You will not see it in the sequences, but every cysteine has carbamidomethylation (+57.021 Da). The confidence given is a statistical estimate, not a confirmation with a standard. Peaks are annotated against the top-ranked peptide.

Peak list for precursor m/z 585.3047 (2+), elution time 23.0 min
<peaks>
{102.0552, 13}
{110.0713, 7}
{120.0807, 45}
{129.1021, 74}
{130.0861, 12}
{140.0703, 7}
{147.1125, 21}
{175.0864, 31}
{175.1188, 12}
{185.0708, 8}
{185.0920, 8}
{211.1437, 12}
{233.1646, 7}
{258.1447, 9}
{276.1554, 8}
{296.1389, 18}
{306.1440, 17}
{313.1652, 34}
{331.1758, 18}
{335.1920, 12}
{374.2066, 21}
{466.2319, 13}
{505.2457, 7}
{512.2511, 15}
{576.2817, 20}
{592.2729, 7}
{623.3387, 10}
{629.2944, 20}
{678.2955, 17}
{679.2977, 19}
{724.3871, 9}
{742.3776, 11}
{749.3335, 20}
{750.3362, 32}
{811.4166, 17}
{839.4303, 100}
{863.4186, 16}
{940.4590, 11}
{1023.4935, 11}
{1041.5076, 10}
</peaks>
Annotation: 147.1125 is y1 +K, 335.1920 is y3 +ST, 466.2319 is y4 +M, 629.2944 is y5 +Y, 742.3776 is y6 +L, 839.4303 is y7 +P, 1041.5076 is y8 +W[Oxidation], 331.1758 is b2 +KW[Oxidation], 1023.4935 is b8, 512.2511 is b8^2+, 129.1021 is y1-H2O, 130.0861 is y1-NH3, 306.1440 is y5-H2O^2+, 313.1652 is b2-H2O, 374.2066 is int(PLY), 505.2457 is int(PLYM), 576.2817 is int(W[Oxidation]PLY)
Best match: KW[Oxidation]PLYMSTK (prob. 0.90)
PTMs: oxidation on W2 | Chemical formula: C55H84N12O14S | Theoretical neutral mass: 1168.5951 Da | Error: -0.2 ppm | Intensity explained: 55% | Cleavages seen: 7 of 8 | From protein: Isocitrate dehydrogenase [NADP], mitochondrial (IDH2, P48735) | Protein positions: 243-251 | Organism: Homo sapiens

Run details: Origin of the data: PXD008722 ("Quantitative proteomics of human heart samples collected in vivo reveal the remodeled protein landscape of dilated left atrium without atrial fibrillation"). The specimen is from Homo sapiens. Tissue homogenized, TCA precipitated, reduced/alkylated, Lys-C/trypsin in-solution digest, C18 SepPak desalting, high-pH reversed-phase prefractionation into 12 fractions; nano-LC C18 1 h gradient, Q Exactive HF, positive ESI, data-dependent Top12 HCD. Sample details: material: right atrium biopsy; clinical group: mitral valve regurgitation; fraction: 3. Peptides were generated by digestion with trypsin. Frag. method: HCD.